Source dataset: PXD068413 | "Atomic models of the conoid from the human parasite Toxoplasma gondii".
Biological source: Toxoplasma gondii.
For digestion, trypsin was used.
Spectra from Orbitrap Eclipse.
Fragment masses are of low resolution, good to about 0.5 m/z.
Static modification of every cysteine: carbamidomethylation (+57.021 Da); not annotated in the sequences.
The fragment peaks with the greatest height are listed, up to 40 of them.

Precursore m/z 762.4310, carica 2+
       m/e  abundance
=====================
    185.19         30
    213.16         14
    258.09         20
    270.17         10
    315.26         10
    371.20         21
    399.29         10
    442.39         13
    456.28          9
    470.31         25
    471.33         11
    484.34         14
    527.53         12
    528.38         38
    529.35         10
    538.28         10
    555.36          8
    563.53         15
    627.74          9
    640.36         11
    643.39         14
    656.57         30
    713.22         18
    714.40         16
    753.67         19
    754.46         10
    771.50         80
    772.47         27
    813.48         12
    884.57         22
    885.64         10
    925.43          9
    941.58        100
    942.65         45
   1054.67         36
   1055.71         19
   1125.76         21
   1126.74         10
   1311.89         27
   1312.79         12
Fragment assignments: 185.19: a2, 213.16: b2, 270.17: b3, 315.26: y3, 371.20: a4, 399.29: b4, 442.39: a5, 470.31: b5, 471.33: y4, 528.38: y5, 529.35: y5 M+1, 555.36: a6, 563.53: y12++, 640.36: b7, 643.39: y6, 656.57: y14++, 713.22: y15++, 753.67: parent-H2O++, 771.50: y8, 772.47: y8 M+1, 884.57: y9, 885.64: y9 M+1, 941.58: y10, 942.65: y10 M+1, 1054.67: y11, 1055.71: y11 M+1, 1125.76: y12, 1126.74: y12 M+1, 1311.89: y14, 1312.79: y14 M+1
Candidates, best first:
- VLGEALGLGADGRPAK (very strong)
Share of listed intensity explained: 86%
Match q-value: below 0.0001
Organism: Toxoplasma gondii
Neutral mass: 1522.847 Da